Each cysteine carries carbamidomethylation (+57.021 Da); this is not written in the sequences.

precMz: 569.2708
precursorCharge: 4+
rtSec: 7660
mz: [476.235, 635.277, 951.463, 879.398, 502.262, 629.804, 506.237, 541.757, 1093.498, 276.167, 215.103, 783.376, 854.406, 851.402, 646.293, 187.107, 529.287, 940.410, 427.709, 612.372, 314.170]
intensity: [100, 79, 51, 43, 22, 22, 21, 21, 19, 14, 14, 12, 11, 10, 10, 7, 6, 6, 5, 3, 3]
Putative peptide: RYADEPFVDVMPAGSHPETR (99%)
PTMs: none; Monoisotopic mass: 2273.0535 Da; Precursor mass error: +0.3 ppm; Intensity explained: 90%; Neutral mass: 2273.054 Da; Stretches of unproven order: R1-D4, P6-F7, V8-D9, G14-H16, P17-E18, T19-R20
Assignments: 187.11 -> internal VD-CO; 215.10 -> internal VD; 276.17 -> y2; 314.17 -> internal VDV; 427.71 -> y8^2+; 476.24 -> y9^2+; 502.26 -> y4; 506.24 -> b4; 541.76 -> y10^2+; 635.28 -> b5; 783.38 -> y7; 851.40 -> a7; 854.41 -> y8; 879.40 -> b7; 951.46 -> y9; 1093.50 -> b9

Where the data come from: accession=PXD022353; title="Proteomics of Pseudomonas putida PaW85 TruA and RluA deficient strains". Sampled organism(s): Pseudomonas putida KT2440. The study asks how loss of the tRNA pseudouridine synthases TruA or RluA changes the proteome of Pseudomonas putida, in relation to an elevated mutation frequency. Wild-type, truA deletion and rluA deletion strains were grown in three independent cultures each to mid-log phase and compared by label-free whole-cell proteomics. Recorded for this sample: strain: PaW85 (KT2440 isogenic); material: whole cells; genotype: truA deletion; medium: M9 glucose + casamino acids; time: mid-log phase. Peptides were produced with trypsin as the protease. The experiment used LTQ Orbitrap XL as its mass spectrometer.